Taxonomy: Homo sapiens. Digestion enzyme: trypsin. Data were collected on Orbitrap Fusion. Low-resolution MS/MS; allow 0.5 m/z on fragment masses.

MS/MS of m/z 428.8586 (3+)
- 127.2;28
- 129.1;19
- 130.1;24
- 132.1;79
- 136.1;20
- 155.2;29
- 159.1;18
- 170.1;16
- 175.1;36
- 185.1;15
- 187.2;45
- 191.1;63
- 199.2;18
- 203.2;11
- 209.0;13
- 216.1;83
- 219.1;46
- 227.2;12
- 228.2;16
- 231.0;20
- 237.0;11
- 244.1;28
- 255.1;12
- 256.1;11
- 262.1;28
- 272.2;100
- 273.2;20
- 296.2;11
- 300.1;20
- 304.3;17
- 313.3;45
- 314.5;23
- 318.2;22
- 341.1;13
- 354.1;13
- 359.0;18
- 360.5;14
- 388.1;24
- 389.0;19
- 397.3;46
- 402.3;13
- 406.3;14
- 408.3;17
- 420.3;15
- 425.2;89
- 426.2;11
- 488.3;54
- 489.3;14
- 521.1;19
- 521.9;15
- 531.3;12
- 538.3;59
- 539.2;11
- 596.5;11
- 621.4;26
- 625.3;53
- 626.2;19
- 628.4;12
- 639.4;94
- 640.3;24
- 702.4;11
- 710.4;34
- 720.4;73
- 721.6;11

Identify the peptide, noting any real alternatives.
GWDDSVHSEPR (0.99)

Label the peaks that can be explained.
175.1 → y1
272.2 → y2
488.3 → y4
625.3 → y5
313.3 → y5++
406.3 → y7++
244.1 → b2
255.1 → y2-NH3
341.1 → b3-H2O
216.1 → a2
159.1 → Imm-W
489.3 → y4 13C
626.2 → y5 13C

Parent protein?
Multiple epidermal growth factor-like domains protein 8 (MEGF8, Q7Z7M0), residues 992 to 1002.